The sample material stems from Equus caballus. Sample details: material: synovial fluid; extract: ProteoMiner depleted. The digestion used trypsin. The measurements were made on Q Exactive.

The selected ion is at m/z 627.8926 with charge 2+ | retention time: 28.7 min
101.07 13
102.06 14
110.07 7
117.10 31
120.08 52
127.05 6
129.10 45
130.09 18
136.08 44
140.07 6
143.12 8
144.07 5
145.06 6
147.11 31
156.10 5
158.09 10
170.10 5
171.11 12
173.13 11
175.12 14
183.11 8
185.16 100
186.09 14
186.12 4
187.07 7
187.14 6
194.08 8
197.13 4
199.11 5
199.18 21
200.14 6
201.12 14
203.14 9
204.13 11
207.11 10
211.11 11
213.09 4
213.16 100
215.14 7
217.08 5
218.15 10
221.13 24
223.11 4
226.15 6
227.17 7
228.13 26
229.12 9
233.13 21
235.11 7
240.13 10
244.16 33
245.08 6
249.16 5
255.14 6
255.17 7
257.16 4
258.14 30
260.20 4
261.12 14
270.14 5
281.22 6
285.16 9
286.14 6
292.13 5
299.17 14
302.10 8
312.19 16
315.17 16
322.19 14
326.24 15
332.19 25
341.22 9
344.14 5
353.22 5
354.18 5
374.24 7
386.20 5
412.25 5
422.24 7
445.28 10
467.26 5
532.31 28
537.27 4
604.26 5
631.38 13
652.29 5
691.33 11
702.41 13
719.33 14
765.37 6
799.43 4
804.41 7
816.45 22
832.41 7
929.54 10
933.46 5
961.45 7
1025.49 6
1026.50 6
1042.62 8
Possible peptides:
1) LVLLNAVSLNAK | 99%
Error: -0.1 ppm
Cleavages seen: 10 of 11
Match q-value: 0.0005
Source protein: Serpin family G member 1 (SERPING1, F7CZW9)
Location: 355-366
Species: Equus caballus
Fragment annotation:
147.11,y(1)
218.15,y(2)
332.19,y(3)
445.28,y(4)
532.31,y(5)
631.38,y(6)
702.41,y(7)
816.45,y(8)
929.54,y(9)
1042.62,y(10)
213.16,b(2)
326.24,b(3)
129.10,y(1)-H2O
130.09,y(1)-NH3
200.14,y(2)-H2O
201.12,y(2)-NH3
315.17,y(3)-NH3
799.43,y(8)-NH3
185.16,a(2)
240.13,AVS-H2O internal
258.14,AVS internal
285.16,NAV internal
299.17,LNA internal
341.22,LLN internal
386.20,SLNA internal
412.25,LLNA internal
Another precursor seems to contribute: VQPYLDDFQK, charge 2, m/z 626.82; its peaks: b(2) 228.13, y(3) 422.24, y(4) 537.27, y(5) 652.29, y(6) 765.37, y(8) 1025.49